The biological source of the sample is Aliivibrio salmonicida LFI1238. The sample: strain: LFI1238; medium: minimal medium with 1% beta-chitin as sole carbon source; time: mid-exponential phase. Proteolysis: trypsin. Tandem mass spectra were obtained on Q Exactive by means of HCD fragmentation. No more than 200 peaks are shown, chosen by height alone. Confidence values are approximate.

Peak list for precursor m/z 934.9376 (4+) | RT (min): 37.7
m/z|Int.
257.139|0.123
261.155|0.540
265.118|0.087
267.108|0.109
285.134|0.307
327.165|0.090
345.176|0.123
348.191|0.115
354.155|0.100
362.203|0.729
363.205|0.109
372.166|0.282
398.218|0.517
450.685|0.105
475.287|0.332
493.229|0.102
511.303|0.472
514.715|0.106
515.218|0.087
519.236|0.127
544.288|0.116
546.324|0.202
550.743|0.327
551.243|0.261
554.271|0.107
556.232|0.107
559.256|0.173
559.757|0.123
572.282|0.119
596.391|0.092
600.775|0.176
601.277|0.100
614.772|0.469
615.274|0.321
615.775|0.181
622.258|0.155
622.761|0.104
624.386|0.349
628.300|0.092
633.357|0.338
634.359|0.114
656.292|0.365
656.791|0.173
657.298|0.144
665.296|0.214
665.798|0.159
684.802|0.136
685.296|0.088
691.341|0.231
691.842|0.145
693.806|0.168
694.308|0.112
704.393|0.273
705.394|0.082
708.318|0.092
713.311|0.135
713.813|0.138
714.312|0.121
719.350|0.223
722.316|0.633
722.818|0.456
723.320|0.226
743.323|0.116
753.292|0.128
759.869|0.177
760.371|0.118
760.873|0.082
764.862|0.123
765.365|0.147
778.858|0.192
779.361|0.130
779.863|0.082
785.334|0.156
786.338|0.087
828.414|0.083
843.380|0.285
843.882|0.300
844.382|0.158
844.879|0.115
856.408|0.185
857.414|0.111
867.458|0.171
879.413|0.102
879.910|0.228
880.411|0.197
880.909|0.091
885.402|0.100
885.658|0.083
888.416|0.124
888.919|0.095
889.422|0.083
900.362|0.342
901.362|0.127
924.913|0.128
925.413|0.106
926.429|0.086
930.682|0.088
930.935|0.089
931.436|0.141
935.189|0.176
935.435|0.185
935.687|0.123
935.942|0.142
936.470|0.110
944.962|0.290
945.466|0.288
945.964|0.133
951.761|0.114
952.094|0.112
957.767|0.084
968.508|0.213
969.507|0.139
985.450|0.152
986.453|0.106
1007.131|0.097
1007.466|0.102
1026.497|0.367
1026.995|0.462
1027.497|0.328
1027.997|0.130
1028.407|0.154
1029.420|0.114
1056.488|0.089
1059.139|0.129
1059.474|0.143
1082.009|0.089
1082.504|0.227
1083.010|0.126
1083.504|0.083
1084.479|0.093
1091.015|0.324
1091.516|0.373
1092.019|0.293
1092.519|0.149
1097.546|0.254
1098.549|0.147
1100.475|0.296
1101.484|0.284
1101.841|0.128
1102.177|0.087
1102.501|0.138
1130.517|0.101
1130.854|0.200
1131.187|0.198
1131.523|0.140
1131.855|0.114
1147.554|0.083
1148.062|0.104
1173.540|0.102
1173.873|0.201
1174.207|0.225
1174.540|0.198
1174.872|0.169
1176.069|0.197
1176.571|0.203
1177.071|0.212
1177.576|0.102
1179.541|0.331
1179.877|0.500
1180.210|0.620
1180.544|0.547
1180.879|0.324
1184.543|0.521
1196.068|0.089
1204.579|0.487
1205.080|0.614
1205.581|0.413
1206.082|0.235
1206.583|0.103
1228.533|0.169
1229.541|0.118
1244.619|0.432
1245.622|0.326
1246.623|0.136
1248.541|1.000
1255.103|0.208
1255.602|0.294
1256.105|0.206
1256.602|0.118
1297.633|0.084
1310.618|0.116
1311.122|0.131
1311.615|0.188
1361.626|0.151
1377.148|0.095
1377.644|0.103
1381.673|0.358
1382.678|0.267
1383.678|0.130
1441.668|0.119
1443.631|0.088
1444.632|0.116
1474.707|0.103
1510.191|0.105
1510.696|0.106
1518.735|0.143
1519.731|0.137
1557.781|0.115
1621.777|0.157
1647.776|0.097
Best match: TVFSHFHEDQTGGLEYLQEHHFETYASALTNK (confident, 99%)
Calculated mass: 3735.7230 Da
Matched intensity: 72%
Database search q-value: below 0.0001
Order taken from the database: T1-V2, S4-H5, N31-K32
Peak labels:
HF-CO internal: 257.139
y(2): 261.155
TY internal: 265.118
HE internal: 267.108
HF internal: 285.134
y(3)-NH3: 345.176
b(3): 348.191
FSH-H2O internal: 354.155
y(3): 362.203
y(3) isotope: 363.205
FSH internal: 372.166
y(4): 475.287
b(8)^2: 493.229
FSHF internal: 519.236
a(5): 544.288
y(5): 546.324
b(9)^2: 550.743
b(9)^2 isotope: 551.243
b(5)-H2O: 554.271
b(5): 572.282
b(10)^2: 614.772
b(10)^2 isotope: 615.274
b(10)^2 2nd isotope: 615.775
y(6): 633.357
y(6) isotope: 634.359
b(11)-H2O^2: 656.292
b(11)-H2O^2 isotope: 656.791
b(11)-H2O^2 2nd isotope: 657.298
b(11)^2: 665.296
b(11)^2 isotope: 665.798
b(12)-H2O^2: 684.802
y(12)^2: 691.341
y(12)^2 isotope: 691.842
b(12)^2: 693.806
b(12)^2 isotope: 694.308
y(7): 704.393
y(7) isotope: 705.394
b(13)-H2O^2: 713.311
b(13)-H2O^2 isotope: 713.813
b(13)-H2O^2 2nd isotope: 714.312
b(6): 719.350
b(13)^2: 722.316
b(13)^2 isotope: 722.818
b(13)^2 2nd isotope: 723.320
y(13)^2: 759.869
y(13)^2 isotope: 760.371
y(13)^2 2nd isotope: 760.873
b(14)^2: 778.858
b(14)^2 isotope: 779.361
b(14)^2 2nd isotope: 779.863
a(7): 828.414
b(15)^2: 843.380
b(15)^2 isotope: 843.882
b(15)^2 2nd isotope: 844.382
b(15)^2 3rd isotope: 844.879
b(7): 856.408
b(7) isotope: 857.414
y(8): 867.458
y(15)-H2O^2: 879.413
y(15)-NH3^2: 879.910
y(15)-NH3^2 isotope: 880.411
y(15)-NH3^2 2nd isotope: 880.909
y(15)^2: 888.416
y(15)^2 isotope: 888.919
y(15)^2 2nd isotope: 889.422
b(16)^2: 924.913
b(16)^2 isotope: 925.413
precursor-NH3^4: 930.682
precursor-NH3^4 isotope: 930.935
y(16)^2: 944.962
y(16)^2 isotope: 945.466
y(16)^2 2nd isotope: 945.964
y(9): 968.508
y(9) isotope: 969.507
b(8): 985.450
b(8) isotope: 986.453
y(17)^2: 1026.497
y(17)^2 isotope: 1026.995
y(17)^2 2nd isotope: 1027.497
y(17)^2 3rd isotope: 1027.997
y(18)-H2O^2: 1082.009
y(18)-NH3^2: 1082.504
y(18)-NH3^2 isotope: 1083.010
y(18)-NH3^2 2nd isotope: 1083.504
y(18)^2: 1091.015
y(18)^2 isotope: 1091.516
y(18)^2 2nd isotope: 1092.019
y(18)^2 3rd isotope: 1092.519
y(10): 1097.546
y(10) isotope: 1098.549
b(9): 1100.475
b(9) isotope: 1101.484
y(29)^3: 1130.517
y(29)^3 isotope: 1130.854
y(29)^3 2nd isotope: 1131.187
y(29)^3 3rd isotope: 1131.523
y(19)^2: 1147.554
y(19)^2 isotope: 1148.062
y(20)^2: 1176.069
y(20)^2 isotope: 1176.571
y(20)^2 2nd isotope: 1177.071
y(20)^2 3rd isotope: 1177.576
y(30)^3: 1179.541
y(30)^3 isotope: 1179.877
y(30)^3 2nd isotope: 1180.210
y(30)^3 3rd isotope: 1180.544
y(21)-NH3^2: 1196.068
y(21)^2: 1204.579
y(21)^2 isotope: 1205.080
y(21)^2 2nd isotope: 1205.581
y(21)^2 3rd isotope: 1206.082
b(10): 1228.533
b(10) isotope: 1229.541
y(11): 1244.619
y(11) isotope: 1245.622
y(11) 2nd isotope: 1246.623
y(22)^2: 1255.103
y(22)^2 isotope: 1255.602
y(22)^2 2nd isotope: 1256.105
y(22)^2 3rd isotope: 1256.602
y(23)-NH3^2: 1310.618
y(23)-NH3^2 isotope: 1311.122
y(23)-NH3^2 2nd isotope: 1311.615
y(12): 1381.673
y(12) isotope: 1382.678
y(12) 2nd isotope: 1383.678
b(13): 1443.631
b(13) isotope: 1444.632
y(13): 1518.735
y(13) isotope: 1519.731
y(14): 1647.776